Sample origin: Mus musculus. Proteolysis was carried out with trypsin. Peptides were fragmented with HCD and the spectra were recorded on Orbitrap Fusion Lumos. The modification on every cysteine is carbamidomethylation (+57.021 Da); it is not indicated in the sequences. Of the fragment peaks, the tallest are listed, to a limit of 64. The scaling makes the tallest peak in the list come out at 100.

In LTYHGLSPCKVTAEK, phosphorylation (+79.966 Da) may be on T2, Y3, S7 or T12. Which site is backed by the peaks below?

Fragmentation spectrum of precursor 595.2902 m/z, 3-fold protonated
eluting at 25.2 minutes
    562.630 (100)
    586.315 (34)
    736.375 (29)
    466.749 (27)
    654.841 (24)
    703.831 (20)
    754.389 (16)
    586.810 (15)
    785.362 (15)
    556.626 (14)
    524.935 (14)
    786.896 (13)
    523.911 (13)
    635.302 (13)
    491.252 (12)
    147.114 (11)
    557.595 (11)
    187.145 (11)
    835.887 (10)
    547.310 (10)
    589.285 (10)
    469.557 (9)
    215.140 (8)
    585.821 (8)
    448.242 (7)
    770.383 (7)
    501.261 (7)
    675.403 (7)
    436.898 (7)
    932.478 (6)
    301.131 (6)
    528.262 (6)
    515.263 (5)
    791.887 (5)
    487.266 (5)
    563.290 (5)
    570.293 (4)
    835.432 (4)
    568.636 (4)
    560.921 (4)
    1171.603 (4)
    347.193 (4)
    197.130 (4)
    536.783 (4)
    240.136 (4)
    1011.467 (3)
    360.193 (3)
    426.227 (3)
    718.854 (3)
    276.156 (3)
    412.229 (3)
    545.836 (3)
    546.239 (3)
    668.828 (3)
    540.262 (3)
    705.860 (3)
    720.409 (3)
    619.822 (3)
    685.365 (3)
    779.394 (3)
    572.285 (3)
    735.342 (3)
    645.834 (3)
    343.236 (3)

S7 bears the modification, and the peptide is LTYHGLS(ph)PCKVTAEK. Compatible with b4 at 515.263, y11^2 at 635.302 and y12^2 at 703.831: S7. Not compatible: Y3. On the basis of y11^2 at 635.302, y12^2 at 703.831 and y13^2 at 785.362, the site that fits is S7, not T2. It is S7, and not T12, that fits y4 at 448.242, y8^2 at 466.749 and y5 at 547.310.

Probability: 0.99
Interpreted peaks:
147.114  y1
276.156  y2
347.193  y3
448.242  y4
547.310  y5
675.403  y6
835.432  y7
466.749  y8^2
635.302  y11^2
703.831  y12^2
469.557  y12^3
785.362  y13^2
523.911  y13^3
835.887  y14^2
557.595  y14^3
215.140  b2
515.263  b4
572.285  b5
685.365  b6
501.261  y9-H3PO4^2
586.315  y11-H3PO4^2
654.841  y12-H3PO4^2
736.375  y13-H3PO4^2
786.896  y14-H3PO4^2
197.130  b2-H2O
360.193  b3-H2O
754.389  b7-H3PO4
426.227  b8-H3PO4^2
1011.467  b9-H3PO4
570.293  b10-H3PO4^2
619.822  b11-H3PO4^2
705.860  b13-H3PO4^2
770.383  b14-H3PO4^2
187.145  a2
487.266  a4
562.630  precursor-H3PO4^3
589.285  precursor-H2O^3
301.131  int YH